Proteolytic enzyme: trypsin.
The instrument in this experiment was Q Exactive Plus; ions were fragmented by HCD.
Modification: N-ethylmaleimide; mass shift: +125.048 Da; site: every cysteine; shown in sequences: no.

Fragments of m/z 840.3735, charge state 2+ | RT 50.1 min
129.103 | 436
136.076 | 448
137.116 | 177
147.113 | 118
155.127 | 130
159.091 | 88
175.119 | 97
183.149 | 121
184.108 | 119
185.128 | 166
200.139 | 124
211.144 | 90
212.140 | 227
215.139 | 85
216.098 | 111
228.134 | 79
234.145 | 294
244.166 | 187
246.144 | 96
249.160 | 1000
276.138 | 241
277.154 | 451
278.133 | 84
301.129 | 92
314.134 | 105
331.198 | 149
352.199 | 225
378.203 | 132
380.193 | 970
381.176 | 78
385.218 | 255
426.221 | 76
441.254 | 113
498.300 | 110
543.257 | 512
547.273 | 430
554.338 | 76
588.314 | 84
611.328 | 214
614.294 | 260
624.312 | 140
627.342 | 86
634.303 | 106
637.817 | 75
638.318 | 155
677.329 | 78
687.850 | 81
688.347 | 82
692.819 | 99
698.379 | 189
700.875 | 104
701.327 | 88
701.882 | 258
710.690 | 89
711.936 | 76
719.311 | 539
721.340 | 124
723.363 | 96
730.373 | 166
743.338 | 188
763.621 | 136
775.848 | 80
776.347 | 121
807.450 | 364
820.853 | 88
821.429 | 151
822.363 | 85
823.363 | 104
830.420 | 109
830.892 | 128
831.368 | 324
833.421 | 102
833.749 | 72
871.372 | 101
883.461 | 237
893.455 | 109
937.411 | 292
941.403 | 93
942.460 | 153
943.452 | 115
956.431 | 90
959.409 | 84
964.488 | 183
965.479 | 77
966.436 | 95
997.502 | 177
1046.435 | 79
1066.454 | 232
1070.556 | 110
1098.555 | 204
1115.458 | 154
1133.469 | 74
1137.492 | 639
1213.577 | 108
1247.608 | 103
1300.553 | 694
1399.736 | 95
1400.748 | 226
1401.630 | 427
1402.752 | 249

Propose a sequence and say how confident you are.
[+42.0106]-SLHYAESESSPSESK (99%)

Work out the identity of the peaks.
y1-H2O	129.103
imm Y	136.076
y1	147.113
a2	215.139
y2	234.145
PSE internal	314.134
a3	352.199
b3	380.193
b4	543.257
y5	547.273
b5	614.294
y6	634.303
y13++	719.311
y7	721.340
b6	743.338
y14++	775.848
y14++ isotope	776.347
p-H2O++	831.368
y9	937.411
b8-H2O	941.403
b8	959.409
b9	1046.435
y10	1066.454
b10-H2O	1115.458
b10	1133.469
y11	1137.492
y12	1300.553